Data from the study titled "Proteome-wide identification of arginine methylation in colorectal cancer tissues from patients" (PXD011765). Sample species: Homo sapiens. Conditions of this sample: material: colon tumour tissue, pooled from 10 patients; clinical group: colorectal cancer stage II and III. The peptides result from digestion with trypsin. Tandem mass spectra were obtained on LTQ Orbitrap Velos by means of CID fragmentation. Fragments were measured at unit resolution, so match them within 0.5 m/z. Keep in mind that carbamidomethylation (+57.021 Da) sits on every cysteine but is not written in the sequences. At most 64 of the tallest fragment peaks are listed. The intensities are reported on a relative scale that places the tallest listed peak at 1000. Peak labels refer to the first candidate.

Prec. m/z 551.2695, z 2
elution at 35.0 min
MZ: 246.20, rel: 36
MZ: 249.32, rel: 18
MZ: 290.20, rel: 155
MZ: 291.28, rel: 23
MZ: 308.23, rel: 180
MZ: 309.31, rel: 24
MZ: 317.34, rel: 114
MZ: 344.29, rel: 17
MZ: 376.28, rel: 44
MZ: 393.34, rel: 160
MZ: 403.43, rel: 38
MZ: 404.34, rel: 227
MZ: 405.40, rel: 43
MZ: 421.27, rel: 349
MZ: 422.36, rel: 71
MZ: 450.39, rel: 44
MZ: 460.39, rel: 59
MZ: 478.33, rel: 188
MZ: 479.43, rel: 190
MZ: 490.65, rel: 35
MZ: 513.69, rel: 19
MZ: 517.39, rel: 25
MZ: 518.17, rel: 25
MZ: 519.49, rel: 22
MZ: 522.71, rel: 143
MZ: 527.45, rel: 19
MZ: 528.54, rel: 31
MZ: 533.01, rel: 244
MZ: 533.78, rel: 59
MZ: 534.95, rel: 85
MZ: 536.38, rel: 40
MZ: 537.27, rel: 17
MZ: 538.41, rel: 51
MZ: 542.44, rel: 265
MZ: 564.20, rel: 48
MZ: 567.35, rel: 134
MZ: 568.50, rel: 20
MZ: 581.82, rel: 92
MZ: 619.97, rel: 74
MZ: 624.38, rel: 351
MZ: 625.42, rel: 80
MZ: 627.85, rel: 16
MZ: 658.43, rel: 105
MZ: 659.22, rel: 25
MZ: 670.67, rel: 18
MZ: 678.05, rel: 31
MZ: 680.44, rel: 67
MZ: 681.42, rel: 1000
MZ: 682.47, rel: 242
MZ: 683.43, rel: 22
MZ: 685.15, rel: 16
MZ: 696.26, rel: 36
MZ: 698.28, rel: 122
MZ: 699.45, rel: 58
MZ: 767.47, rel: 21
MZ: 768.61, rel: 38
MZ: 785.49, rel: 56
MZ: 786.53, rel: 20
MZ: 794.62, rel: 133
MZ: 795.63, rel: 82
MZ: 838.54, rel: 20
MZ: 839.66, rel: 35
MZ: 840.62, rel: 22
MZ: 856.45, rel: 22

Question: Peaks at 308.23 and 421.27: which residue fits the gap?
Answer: The peaks are 113.04 apart, matching leucine or isoleucine (L/I) with residue mass 113.08.

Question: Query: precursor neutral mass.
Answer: The m/z less the proton mass (1.00728), all multiplied by 2, is 1100.524 Da.

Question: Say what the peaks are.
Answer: 246.20 (y(2)); 317.34 (y(3)); 404.34 (y(4)); 567.35 (y(5)); 624.38 (y(6)); 681.42 (y(7)); 794.62 (y(8)); 479.43 (y(9)^2+); 308.23 (b(3)); 421.27 (b(4)); 478.33 (b(5)); 698.28 (b(7)); 785.49 (b(8)); 856.45 (b(9)); 290.20 (b(3)-H2O); 403.43 (b(4)-H2O); 460.39 (b(5)-H2O); 517.39 (b(6)-H2O); 680.44 (b(7)-H2O); 767.47 (b(8)-H2O); 393.34 (a(4)); 542.44 (p-H2O^2+); 405.40 (y(4) iso1); 422.36 (b(4) iso1); 568.50 (y(5) iso1); 625.42 (y(6) iso1); 682.47 (y(7) iso1); 699.45 (b(7) iso1); 786.53 (b(8) iso1); 795.63 (y(8) iso1)

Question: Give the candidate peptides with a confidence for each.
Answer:
- GSYLGGYSAGR(+14.02): 99%

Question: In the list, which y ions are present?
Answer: y2, y3, y4, y5, y6, y7, y8 and y9.

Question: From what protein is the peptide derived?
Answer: RNA-binding protein 47 (RBM47, A0AV96), residues 395 to 405.

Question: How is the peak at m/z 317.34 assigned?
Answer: It is y(3) at m/z 317.34: the last 3 residues (AGR), charge 1+.